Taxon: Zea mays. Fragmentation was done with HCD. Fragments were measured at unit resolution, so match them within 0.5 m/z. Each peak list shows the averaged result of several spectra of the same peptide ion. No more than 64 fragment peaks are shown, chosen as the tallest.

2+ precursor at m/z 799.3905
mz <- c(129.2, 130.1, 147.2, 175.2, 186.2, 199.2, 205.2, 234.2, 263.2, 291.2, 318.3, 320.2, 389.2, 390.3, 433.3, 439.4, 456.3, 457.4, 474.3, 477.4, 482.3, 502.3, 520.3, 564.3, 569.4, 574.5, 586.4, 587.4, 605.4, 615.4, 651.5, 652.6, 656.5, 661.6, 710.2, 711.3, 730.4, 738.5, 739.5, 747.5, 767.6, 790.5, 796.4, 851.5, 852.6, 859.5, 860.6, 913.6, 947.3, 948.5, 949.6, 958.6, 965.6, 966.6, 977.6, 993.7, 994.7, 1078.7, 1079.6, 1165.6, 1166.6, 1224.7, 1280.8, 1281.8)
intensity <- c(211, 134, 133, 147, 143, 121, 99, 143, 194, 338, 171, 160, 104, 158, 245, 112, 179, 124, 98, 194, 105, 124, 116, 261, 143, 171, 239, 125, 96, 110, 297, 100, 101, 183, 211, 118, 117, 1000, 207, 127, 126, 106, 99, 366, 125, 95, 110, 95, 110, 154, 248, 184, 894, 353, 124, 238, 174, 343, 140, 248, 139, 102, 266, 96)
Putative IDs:
#1 LGM[+15.9949]DSINISSSSVGSK: confident
Modified residues: oxidation on M3; Calculated mass: 1596.7665 Da; Share of listed intensity explained: 61%; Backbone bonds with an ion: 13 of 15
Ion assignments:
147.2: y1
234.2: y2
291.2: y3
390.3: y4
477.4: y5
564.3: y6
651.5: y7
738.5: y8
851.5: y9
965.6: y10
1078.7: y11
1165.6: y12
1280.8: y13
318.3: b3
433.3: b4
520.3: b5
747.5: b7
860.6: b8
129.2: y1-H2O
502.3: b5-H2O
615.4: b6-H2O
730.4: b7-NH3
605.4: a6
790.5: parent-H2O++
652.6: y7 isotope
739.5: y8 isotope
852.6: y9 isotope
966.6: y10 isotope
1079.6: y11 isotope
1166.6: y12 isotope
1281.8: y13 isotope